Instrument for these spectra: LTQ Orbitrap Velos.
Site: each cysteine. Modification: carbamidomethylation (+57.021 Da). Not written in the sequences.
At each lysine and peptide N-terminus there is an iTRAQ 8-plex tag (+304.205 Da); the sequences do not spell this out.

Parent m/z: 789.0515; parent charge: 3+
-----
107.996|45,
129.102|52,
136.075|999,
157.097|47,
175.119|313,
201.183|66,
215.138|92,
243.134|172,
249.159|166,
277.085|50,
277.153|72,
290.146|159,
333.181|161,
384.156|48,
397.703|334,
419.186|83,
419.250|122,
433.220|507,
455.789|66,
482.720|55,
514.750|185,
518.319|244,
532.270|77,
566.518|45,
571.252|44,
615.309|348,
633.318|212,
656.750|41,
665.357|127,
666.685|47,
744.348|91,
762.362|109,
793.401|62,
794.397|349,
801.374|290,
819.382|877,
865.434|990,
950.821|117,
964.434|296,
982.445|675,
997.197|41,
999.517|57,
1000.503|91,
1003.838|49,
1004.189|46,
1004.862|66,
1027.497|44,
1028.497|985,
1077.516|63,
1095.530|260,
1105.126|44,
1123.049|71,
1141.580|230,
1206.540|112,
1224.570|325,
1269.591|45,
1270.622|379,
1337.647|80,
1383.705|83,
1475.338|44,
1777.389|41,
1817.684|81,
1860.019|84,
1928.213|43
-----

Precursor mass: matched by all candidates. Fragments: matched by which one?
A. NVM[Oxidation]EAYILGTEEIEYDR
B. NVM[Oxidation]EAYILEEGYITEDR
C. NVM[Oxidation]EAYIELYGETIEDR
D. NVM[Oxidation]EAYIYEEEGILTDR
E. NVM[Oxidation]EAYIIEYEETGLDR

Option: C; peptide: NVM[Oxidation]EAYIELYGETIEDR. Matching the b and y ions to the spectrum gives 11 for A, 15 for B, 20 for C, 11 for D and 14 for E.

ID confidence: 99%
Labelled peaks: 175.119 is y1 +R, 290.146 is y2 +D, 419.186 is y3 +E, 532.270 is y4 +I, 633.318 is y5 +T, 762.362 is y6 +E, 819.382 is y7 +G, 982.445 is y8 +Y, 1095.530 is y9 +L, 1224.570 is y10 +E, 1337.647 is y11 +I, 419.250 is b1 +N, 518.319 is b2 +V, 665.357 is b3 +M[Oxidation], 794.397 is b4 +E, 865.434 is b5 +A, 1028.497 is b6 +Y, 1141.580 is b7 +I, 1270.622 is b8 +E, 1383.705 is b9 +L, 615.309 is y5-H2O, 744.348 is y6-H2O, 801.374 is y7-H2O, 964.434 is y8-H2O, 482.720 is y8-H2O^2, 1077.516 is y9-H2O, 1206.540 is y10-H2O, 1000.503 is a6, 215.138 is int. TI, 243.134 is int. IE, 249.159 is int. YI-CO, 277.085 is int. M[Oxidation]E, 277.153 is int. YI, 136.075 is Imm-Y